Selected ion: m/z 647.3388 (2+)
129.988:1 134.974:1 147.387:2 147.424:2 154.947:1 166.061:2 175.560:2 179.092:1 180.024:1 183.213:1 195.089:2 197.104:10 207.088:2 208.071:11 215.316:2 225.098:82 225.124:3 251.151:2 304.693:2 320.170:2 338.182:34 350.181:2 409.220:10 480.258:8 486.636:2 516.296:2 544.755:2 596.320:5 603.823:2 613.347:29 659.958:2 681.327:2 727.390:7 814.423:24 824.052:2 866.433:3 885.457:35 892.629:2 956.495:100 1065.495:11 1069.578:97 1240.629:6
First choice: SHLAASNPPFPR (high)
PTMs: none
Monoisotopic mass: 1292.6626 Da
Precursor mass error: +0.4 ppm
Observed mass: 1292.663 Da
Labelled peaks: a2+ = 197.10 | b2-H2O+ = 207.09 | b2+ = 225.10 | int(HL) = 251.15 | b3-H2O+ = 320.17 | b3+ = 338.18 | b4+ = 409.22 | b5+ = 480.26 | y4+ = 516.30 | y5-NH3+ = 596.32 | y11++ = 603.82 | y5+ = 613.35 | b7+ = 681.33 | y6+ = 727.39 | y7+ = 814.42 | y8+ = 885.46 | y9+ = 956.50 | y10+ = 1069.58

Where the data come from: Species in the dataset: Spodoptera frugiperda and Trichoplusia ni. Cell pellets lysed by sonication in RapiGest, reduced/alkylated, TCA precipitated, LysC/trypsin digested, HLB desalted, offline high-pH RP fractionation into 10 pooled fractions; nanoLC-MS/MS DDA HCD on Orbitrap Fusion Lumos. Sample conditions: strain: High Five; material: cells; extract: tryptic peptides, high pH reversed-phase prefractionated; method: MaxQuant Andromeda peak list, HCD FTMS. Digestion enzyme: trypsin. Fragment m/z values are singly charged equivalents where a charge could be assigned, and as recorded otherwise.